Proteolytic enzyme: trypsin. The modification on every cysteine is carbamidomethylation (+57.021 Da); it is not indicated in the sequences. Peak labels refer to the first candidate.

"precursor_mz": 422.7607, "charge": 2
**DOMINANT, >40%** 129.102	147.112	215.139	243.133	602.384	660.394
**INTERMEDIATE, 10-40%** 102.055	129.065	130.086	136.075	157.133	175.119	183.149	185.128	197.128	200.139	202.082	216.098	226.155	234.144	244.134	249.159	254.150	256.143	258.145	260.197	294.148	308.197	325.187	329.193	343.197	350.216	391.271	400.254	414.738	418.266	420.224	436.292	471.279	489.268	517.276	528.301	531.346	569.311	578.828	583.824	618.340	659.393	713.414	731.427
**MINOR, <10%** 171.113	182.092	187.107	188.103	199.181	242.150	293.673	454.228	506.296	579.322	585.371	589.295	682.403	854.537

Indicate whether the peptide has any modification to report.
No, there is none to report.

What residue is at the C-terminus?
K (lysine).

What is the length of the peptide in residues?
8 amino acid residues.

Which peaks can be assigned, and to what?
147.112 → y1
260.197 → y2
418.266 → y4
531.346 → y5
602.384 → y6
731.427 → y7
243.133 → b2
129.102 → y1-18
130.086 → y1-17
400.254 → y4-18
713.414 → y7-18
215.139 → a2
242.150 → internal ALG
343.197 → internal ALGT
102.055 → immonium E

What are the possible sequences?
LEALGTLK (99%)